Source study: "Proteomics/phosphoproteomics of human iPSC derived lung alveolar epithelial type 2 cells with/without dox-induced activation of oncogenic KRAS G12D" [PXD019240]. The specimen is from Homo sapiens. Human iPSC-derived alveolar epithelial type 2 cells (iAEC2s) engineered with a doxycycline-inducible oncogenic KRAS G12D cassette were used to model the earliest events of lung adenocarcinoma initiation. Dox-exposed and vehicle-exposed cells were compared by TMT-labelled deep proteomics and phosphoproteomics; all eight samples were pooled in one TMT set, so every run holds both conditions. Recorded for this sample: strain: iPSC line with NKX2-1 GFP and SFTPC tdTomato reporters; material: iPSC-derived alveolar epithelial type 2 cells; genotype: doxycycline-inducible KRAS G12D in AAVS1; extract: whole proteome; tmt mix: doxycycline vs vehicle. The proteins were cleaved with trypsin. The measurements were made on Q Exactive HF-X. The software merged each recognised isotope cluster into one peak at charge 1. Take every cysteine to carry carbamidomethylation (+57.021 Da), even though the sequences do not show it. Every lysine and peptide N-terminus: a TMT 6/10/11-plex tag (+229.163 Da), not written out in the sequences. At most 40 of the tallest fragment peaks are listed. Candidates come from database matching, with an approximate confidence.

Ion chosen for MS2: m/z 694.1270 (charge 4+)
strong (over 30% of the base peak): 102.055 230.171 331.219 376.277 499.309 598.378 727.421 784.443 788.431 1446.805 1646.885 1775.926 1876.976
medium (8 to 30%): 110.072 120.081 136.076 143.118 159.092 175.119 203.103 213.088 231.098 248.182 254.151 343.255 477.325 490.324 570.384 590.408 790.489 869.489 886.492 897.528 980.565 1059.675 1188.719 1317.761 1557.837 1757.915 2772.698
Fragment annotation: 376.28 [y1], 477.33 [y2], 590.41 [y3], 790.49 [y5], 1059.68 [y7], 1188.72 [y8], 1317.76 [y9], 1446.81 [y10], 788.43 [y11(2+)], 1646.89 [y12], 1775.93 [y13], 1876.98 [y14], 331.22 [b1], 499.31 [b3], 598.38 [b4], 727.42 [b5], 784.44 [b6], 897.53 [b7], 1557.84 [y11-H2O], 1757.92 [y13-H2O], 980.57 [b8-H2O], 570.38 [a4], 203.10 [internal TE-CO], 213.09 [internal TE-H2O], 231.10 [internal TE], 102.06 [imm. E], 230.17 [cleaved tag]
Call: TPAVEGLTEAEEEELRAELTK
Match confidence: 0.99
Other possibilities: none found
Chemical formula: C114[13C]8H203N27[15N]2O43
Monoisotopic mass: 2772.4799 Da
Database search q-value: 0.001
Organism: Homo sapiens
Observed mass: 2772.479 Da